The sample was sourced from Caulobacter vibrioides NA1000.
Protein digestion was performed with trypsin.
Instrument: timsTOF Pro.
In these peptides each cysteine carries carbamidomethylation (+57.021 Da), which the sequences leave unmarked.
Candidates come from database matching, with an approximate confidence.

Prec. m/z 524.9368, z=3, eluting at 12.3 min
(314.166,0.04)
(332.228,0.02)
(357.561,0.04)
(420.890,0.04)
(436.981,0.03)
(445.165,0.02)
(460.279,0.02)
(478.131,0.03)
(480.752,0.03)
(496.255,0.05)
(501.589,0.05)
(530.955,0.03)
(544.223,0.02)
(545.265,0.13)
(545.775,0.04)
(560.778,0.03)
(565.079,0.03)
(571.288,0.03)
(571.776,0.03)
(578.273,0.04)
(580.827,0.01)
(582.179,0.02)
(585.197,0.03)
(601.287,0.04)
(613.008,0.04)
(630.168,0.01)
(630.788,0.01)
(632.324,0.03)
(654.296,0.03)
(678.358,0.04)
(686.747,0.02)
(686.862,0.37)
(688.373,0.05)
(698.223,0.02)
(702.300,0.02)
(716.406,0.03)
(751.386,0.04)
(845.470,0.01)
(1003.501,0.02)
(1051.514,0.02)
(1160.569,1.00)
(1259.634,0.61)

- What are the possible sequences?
  AEIVAEDEKEAGRR [very high]

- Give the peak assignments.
  1160.57 is y10 | 1259.63 is y11 | 686.86 is y12++ | 545.27 is y9++ | 314.17 is b3 | 678.36 is y12-NH3++ | 751.39 is y13++ | 571.78 is y10-H2O++ | 480.75 is y8++ | 716.41 is y6 | 571.29 is y5-NH3 | 845.47 is y7

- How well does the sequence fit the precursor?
  That is an error of -1.1 ppm, since the calculated m/z is 524.9374.